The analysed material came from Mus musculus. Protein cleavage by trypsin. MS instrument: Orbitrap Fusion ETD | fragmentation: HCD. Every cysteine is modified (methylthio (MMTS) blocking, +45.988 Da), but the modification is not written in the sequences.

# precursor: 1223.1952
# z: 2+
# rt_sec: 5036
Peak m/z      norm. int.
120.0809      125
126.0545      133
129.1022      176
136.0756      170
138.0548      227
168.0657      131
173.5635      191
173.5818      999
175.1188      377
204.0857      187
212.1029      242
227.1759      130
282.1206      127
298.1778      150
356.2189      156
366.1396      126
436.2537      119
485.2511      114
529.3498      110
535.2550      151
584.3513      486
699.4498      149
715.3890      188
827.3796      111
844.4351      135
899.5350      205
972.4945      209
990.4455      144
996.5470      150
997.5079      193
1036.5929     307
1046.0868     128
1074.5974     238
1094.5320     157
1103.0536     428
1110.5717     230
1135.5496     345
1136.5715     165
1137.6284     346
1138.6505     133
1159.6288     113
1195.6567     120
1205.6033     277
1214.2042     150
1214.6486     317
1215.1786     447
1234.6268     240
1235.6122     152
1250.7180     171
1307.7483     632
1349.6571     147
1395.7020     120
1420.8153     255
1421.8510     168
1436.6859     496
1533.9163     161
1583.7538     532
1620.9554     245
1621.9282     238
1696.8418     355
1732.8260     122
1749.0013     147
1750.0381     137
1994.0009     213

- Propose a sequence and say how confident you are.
  LLEVNQQSLLGLTHAEAVQLLR
Estimated probability: 0.99
Not ruled out: nothing close

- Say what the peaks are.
  1307.75,y12
175.12,y1
1137.63,y10
1036.59,y9
1420.82,y13
1620.96,y15
899.54,y8
1250.72,y11
1533.92,y14
356.22,b3
1214.20,parent-H2O++
699.45,y6
1749.00,y16
1138.65,b10
227.18,b2
1195.66,b11
529.35,y4